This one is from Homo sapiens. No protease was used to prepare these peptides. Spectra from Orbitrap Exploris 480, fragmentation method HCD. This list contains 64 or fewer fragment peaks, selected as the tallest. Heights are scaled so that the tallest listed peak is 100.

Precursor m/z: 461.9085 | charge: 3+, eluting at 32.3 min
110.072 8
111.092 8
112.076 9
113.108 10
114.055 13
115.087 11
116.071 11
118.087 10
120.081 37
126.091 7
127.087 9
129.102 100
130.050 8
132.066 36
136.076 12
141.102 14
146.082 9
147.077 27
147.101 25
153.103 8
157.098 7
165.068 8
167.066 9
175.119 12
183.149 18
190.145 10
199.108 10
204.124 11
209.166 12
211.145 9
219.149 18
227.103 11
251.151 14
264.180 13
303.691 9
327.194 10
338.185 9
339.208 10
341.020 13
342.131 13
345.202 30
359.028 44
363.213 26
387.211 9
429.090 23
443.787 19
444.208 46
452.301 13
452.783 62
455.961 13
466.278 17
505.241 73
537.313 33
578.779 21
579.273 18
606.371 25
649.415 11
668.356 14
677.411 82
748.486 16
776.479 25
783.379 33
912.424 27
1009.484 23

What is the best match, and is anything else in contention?
KVFPEDMAKYR (0.99)

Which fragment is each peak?
120.081: Imm-F
136.076: Imm-Y
175.119: y1
211.145: b2-NH3
338.185: y2
342.131: int PED
466.278: y3
505.241: y8 2+
537.313: y4
578.779: y9 2+
668.356: y5
783.379: y6
912.424: y7
1009.484: y8

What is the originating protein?
Mediator of RNA polymerase II transcription subunit 10 (MED10, Q9BTT4), residues 115 to 125.

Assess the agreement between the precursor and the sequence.
Theory gives m/z 461.9078; the error is then +1.5 ppm.

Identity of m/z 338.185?
The signal at m/z 338.185 is annotated y2: the last 2 residues (YR), charge 1+.